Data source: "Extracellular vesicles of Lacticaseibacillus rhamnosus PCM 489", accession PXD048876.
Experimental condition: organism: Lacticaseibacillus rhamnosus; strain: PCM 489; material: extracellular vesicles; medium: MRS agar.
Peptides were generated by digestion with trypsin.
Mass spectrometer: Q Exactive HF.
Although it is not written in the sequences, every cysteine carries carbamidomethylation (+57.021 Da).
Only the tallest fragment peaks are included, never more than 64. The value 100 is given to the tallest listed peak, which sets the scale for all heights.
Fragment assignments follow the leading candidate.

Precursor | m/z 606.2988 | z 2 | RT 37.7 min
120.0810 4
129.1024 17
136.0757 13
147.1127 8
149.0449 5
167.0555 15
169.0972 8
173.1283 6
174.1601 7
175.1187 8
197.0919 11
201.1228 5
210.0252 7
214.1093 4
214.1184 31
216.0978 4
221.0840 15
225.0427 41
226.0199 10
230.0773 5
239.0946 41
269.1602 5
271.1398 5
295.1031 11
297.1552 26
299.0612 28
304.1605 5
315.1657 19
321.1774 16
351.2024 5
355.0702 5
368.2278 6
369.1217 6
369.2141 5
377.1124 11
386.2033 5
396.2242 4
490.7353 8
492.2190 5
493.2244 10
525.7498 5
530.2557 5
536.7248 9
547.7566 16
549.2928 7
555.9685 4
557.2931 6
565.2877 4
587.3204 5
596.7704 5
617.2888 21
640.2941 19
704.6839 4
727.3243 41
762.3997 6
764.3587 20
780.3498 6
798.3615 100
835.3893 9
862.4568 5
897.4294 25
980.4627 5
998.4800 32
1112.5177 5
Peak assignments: 147.11 is y1 +K, 321.18 is y3 +SS, 493.22 is y5 +GD, 640.29 is y6 +F, 727.32 is y7 +S, 798.36 is y8 +A, 897.43 is y9 +V, 998.48 is y10 +T, 1112.52 is y11 +N, 214.12 is b2 +VN, 315.17 is b3 +T, 129.10 is y1-H2O, 780.35 is y8-H2O, 980.46 is y10-H2O, 490.74 is y10-H2O++, 547.76 is y11-H2O++, 197.09 is b2-NH3, 297.16 is b3-H2O, 396.22 is b4-H2O, 173.13 is internal-TV-CO, 201.12 is internal-TV, 216.10 is internal-NT, 386.20 is internal-NTVA, 120.08 is imm(F)
Assignment: VNTVASFGDSSK
Confidence in the match: secure
PTMs: none
Elemental formula: C51H82N14O20
Intensity explained: 52%
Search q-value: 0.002
Neutral mass: 1210.583 Da